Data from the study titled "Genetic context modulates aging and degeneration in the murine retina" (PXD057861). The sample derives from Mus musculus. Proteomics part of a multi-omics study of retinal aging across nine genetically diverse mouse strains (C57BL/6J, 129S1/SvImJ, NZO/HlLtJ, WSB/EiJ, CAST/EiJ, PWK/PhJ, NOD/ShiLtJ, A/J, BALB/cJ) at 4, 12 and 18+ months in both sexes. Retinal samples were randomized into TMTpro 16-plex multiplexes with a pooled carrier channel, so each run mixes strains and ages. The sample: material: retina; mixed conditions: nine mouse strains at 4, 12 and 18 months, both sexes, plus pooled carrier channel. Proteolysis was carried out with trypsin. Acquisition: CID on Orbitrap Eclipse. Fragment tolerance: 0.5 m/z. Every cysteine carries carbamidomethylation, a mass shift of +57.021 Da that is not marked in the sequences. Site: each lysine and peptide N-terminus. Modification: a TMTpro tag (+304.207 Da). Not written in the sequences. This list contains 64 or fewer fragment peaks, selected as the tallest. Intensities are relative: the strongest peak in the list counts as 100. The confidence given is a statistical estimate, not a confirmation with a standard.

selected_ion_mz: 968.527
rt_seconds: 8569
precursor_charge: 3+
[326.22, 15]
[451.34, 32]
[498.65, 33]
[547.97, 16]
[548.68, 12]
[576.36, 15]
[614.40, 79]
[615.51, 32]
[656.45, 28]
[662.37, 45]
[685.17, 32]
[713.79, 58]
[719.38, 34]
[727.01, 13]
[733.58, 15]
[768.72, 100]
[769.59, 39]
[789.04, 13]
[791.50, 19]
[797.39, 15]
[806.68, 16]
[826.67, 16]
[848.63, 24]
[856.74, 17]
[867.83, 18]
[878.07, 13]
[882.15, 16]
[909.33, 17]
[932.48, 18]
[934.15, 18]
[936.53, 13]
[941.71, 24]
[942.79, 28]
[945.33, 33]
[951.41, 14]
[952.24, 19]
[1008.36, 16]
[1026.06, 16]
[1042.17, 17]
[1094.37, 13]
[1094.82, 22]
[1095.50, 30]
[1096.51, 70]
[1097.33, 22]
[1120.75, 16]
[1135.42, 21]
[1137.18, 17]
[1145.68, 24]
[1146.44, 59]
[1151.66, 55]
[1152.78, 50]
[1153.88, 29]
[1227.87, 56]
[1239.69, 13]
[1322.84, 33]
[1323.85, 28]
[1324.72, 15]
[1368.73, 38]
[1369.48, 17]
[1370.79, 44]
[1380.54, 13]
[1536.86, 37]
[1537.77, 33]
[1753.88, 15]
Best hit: TIDVDFVDINVGCPIDLVYK (99%)
Formula: C120[13C]14H213N25[15N]4O39S; Calculated monoisotopic mass: 2902.5647 Da; Intensity explained: 44%; Bond coverage: 13 of 19; Source protein: tRNA-dihydrouridine(47) synthase [NAD(P)(+)]-like (Dus3l, Q91XI1); Organism: Mus musculus; Order not shown by the fragments: T1-D3, D5-V7, D8-I9, P14-I15
Fragment annotation:
451.34	y_1
614.40	y_2
826.67	y_4
941.71	y_5
1151.66	y_7
576.36	y_7 2+
656.45	y_8 2+
1368.73	y_9
685.17	y_9 2+
791.50	y_11 2+
1135.42	y_17 2+
733.58	b_4
547.97	b_7 2+
1322.84	b_9
719.38	b_10 2+
768.72	b_11 2+
797.39	b_12 2+
1096.51	b_17 2+
1145.68	b_18 2+
615.51	y_2 isotope
1152.78	y_7 isotope
1323.85	b_9 isotope